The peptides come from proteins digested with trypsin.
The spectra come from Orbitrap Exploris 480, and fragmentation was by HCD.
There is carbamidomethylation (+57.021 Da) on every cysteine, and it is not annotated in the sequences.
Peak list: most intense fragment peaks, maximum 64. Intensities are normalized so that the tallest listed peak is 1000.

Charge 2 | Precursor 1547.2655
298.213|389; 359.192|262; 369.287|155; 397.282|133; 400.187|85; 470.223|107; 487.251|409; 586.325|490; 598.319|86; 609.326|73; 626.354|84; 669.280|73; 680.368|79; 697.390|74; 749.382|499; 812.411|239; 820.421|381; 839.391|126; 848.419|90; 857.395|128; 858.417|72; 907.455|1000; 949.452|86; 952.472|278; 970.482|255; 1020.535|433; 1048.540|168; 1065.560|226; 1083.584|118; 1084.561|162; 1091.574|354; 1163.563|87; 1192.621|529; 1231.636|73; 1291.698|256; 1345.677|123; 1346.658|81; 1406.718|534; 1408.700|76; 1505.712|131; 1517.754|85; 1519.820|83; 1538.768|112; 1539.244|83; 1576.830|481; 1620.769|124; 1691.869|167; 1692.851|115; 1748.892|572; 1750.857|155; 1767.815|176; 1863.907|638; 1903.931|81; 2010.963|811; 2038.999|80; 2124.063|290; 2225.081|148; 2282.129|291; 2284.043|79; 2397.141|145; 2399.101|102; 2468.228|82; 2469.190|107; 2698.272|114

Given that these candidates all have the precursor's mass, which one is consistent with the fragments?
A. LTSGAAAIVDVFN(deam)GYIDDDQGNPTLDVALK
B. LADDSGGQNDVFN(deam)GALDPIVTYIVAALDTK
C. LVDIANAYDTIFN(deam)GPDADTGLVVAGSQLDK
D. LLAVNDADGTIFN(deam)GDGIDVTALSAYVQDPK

The answer is LLAVNDADGTIFN(deam)GDGIDVTALSAYVQDPK, option D. How many b and y ions match? 1 for A, 0 for B, 4 for C and 30 for D.

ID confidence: 99%
Peak annotations: b3 = 298.213, y3 = 359.192, a4 = 369.287, b4 = 397.282, internal AVND = 400.187, y4-NH3 = 470.223, y4 = 487.251, y5 = 586.325, b6-NH3 = 609.326, b6 = 626.354, b7-NH3 = 680.368, b7 = 697.390, y6 = 749.382, b8 = 812.411, y7 = 820.421, y8 = 907.455, b10-H2O = 952.472, b10 = 970.482, y9 = 1020.535, b11-H2O = 1065.560, b11 = 1083.584, y10 = 1091.574, y11 = 1192.621, y12 = 1291.698, b13 = 1345.677, y13 = 1406.718, y14 = 1519.820, precursor-NH3²⁺ = 1538.768, y15 = 1576.830, y16 = 1691.869, y17 = 1748.892, y18 = 1863.907, y19 = 2010.963, y20 = 2124.063, y21 = 2225.081, y22 = 2282.129, y23 = 2397.141, y24 = 2468.228